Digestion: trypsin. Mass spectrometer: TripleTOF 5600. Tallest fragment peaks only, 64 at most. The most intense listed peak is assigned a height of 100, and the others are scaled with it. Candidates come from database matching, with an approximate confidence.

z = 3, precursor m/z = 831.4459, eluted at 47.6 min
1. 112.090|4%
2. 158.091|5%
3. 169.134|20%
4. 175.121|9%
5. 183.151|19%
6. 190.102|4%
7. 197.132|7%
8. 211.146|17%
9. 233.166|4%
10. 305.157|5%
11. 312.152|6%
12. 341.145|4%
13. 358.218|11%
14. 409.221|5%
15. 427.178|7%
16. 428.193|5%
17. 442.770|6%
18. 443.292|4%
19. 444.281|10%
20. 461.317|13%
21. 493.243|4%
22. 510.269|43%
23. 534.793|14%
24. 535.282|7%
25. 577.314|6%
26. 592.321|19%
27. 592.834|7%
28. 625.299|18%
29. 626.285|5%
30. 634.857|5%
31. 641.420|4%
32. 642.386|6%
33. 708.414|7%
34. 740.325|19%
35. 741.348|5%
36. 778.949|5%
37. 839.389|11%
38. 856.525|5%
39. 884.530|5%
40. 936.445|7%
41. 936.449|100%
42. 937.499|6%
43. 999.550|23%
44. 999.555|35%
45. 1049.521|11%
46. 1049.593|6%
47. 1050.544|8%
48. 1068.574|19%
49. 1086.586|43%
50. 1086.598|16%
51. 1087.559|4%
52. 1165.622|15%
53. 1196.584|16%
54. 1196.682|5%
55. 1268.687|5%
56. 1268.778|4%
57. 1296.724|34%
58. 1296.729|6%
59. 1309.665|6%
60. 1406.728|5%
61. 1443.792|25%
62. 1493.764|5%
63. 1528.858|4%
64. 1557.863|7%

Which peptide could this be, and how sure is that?
1. [iTRAQ8plex]-RPTPQDSPIFLPVDDTSFR 99%

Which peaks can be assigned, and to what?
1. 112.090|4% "unknown"
2. 158.091|5% "y1-NH3"
3. 169.134|20% "unknown"
4. 175.121|9% "y1"
5. 183.151|19% "int(PI-CO)"
6. 190.102|4% "unknown"
7. 197.132|7% "unknown"
8. 211.146|17% "int(PI)"
9. 233.166|4% "unknown"
10. 305.157|5% "y2-NH3"
11. 312.152|6% "unknown"
12. 341.145|4% "int(PQD)"
13. 358.218|11% "unknown"
14. 409.221|5% "y3"
15. 427.178|7% "unknown"
16. 428.193|5% "unknown"
17. 442.770|6% "b5(2+)"
18. 443.292|4% "unknown"
19. 444.281|10% "unknown"
20. 461.317|13% "b1"
21. 493.243|4% "y4-NH3"
22. 510.269|43% "y4"
23. 534.793|14% "b7-H2O(2+)"
24. 535.282|7% "b7-NH3(2+)"
25. 577.314|6% "unknown"
26. 592.321|19% "b8(2+)"
27. 592.834|7% "unknown"
28. 625.299|18% "y5"
29. 626.285|5% "unknown"
30. 634.857|5% "unknown"
31. 641.420|4% "unknown"
32. 642.386|6% "b3-NH3"
33. 708.414|7% "unknown"
34. 740.325|19% "y6"
35. 741.348|5% "unknown"
36. 778.949|5% "b11(2+)"
37. 839.389|11% "y7"
38. 856.525|5% "unknown"
39. 884.530|5% "b5"
40. 936.445|7% "y8"
41. 936.449|100% "unknown"
42. 937.499|6% "unknown"
43. 999.550|23% "unknown"
44. 999.555|35% "b6"
45. 1049.521|11% "y9"
46. 1049.593|6% "unknown"
47. 1050.544|8% "unknown"
48. 1068.574|19% "b7-H2O"
49. 1086.586|43% "b7"
50. 1086.598|16% "unknown"
51. 1087.559|4% "unknown"
52. 1165.622|15% "b8-H2O"
53. 1196.584|16% "y10"
54. 1196.682|5% "unknown"
55. 1268.687|5% "unknown"
56. 1268.778|4% "unknown"
57. 1296.724|34% "b9"
58. 1296.729|6% "unknown"
59. 1309.665|6% "y11"
60. 1406.728|5% "y12"
61. 1443.792|25% "b10"
62. 1493.764|5% "y13"
63. 1528.858|4% "unknown"
64. 1557.863|7% "unknown"

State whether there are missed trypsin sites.
Missed sites: 0.